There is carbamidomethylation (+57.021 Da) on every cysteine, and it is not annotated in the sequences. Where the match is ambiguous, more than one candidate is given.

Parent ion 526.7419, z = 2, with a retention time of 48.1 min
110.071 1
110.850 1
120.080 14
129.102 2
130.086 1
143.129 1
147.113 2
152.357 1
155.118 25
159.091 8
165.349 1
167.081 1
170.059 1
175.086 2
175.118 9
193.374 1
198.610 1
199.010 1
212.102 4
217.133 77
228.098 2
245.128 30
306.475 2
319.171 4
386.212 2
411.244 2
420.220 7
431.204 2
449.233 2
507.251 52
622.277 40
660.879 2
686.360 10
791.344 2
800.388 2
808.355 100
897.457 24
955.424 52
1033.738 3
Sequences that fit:
1. PFWDSTGSR: 99%
Chemical formula: C47H65N13O15
Calculated monoisotopic mass: 1051.4723 Da
Error: -2.9 ppm
Intensity explained: 80%
Cleavages seen: 7 of 8
Source protein: LBH domain-containing protein 1 (LBHD1, Q9BQE6)
Position in protein: 178-186
Observed mass: 1051.469 Da
Residues the ladder does not order: G7-S8
Peak annotations:
F immonium 120.080
W immonium 159.091
y1 175.118
a2 217.133
b2 245.128
y3 319.171
y4 420.220
b3 431.204
y5 507.251
y6 622.277
y7 808.355
y8 955.424

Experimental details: Species sampled: Homo sapiens. The technique used to fragment the peptides was HCD.